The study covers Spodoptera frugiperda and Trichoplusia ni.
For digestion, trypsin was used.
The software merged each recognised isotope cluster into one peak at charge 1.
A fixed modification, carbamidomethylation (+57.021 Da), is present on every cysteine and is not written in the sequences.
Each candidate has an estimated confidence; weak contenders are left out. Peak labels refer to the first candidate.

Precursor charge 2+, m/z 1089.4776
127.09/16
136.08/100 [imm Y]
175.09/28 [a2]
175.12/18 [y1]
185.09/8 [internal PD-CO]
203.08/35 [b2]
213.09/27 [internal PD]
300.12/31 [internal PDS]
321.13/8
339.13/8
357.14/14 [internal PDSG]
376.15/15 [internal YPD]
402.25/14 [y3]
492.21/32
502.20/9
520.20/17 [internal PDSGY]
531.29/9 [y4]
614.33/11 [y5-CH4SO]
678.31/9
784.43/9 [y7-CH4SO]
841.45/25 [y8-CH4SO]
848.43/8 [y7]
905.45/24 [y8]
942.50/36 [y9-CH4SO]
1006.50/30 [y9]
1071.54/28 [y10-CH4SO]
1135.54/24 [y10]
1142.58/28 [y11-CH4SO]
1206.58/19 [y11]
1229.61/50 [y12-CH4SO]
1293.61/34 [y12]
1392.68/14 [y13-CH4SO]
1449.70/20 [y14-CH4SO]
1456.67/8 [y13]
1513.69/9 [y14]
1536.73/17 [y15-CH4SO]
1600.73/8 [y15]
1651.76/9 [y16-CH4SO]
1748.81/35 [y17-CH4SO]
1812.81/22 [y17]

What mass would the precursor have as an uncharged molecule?
Neutral mass: 2176.941 Da; formula: (m/z − 1.00728) × 2.

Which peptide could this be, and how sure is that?
AMYPDSGYSAETGGIM(+15.99)ENLR
Reliability: secure, 99%

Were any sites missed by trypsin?
No missed sites.

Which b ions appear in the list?
b2.